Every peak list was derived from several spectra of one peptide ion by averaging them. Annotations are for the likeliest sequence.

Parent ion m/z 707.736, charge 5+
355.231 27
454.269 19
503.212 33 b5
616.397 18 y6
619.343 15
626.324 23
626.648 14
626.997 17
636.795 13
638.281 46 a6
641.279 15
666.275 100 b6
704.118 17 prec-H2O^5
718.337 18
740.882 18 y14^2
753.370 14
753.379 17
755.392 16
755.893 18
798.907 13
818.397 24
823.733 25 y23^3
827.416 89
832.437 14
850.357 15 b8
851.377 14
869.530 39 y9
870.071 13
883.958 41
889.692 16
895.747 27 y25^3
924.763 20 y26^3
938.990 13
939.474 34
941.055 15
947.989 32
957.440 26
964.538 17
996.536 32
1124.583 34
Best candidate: FPSGNYPSSEGNESDHLVHWC(cam)HGAPGVALTLAK
ID confidence: 90%
Mods: carbamidomethylation on C21 | Chemical formula: C156H228N44O49S | Calculated monoisotopic mass: 3533.6423 Da | Share of listed intensity explained: 35% | Bond coverage: 8 of 32

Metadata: Source species: Zea mays. Tandem mass spectra were obtained by CID.